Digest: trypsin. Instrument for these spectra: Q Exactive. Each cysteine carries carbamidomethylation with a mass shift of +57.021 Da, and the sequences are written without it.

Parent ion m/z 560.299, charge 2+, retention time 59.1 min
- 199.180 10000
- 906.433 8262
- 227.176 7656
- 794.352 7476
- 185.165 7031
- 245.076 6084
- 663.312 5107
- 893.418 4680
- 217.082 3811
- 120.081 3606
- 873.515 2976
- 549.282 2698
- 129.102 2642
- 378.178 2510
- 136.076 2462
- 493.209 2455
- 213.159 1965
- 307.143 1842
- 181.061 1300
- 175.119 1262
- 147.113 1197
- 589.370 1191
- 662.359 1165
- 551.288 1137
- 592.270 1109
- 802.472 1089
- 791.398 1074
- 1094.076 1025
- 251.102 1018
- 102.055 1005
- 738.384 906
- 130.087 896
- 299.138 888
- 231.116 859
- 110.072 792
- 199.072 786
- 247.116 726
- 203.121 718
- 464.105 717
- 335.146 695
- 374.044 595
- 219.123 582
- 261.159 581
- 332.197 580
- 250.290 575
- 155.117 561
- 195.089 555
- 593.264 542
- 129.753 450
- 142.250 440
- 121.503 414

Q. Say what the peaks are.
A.
147.11 y1
307.14 y2
378.18 y3
493.21 y4
592.27 y5
663.31 y6
794.35 y7
893.42 y8
227.18 b2
129.10 y1-H2O
130.09 y1-NH3
199.18 a2
551.29 parent-H2O²⁺
185.17 internal LV-CO
203.12 internal VM-CO
213.16 internal LV
231.12 internal VM

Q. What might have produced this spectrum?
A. LLVMAVDACK (confident, 99%)

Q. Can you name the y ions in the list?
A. y1, y2, y3, y4, y5, y6, y7 and y8.

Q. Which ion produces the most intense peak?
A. The peak at m/z 199.180 belongs to a2, i.e. the first 2 residues (LL), charge 1+, minus CO.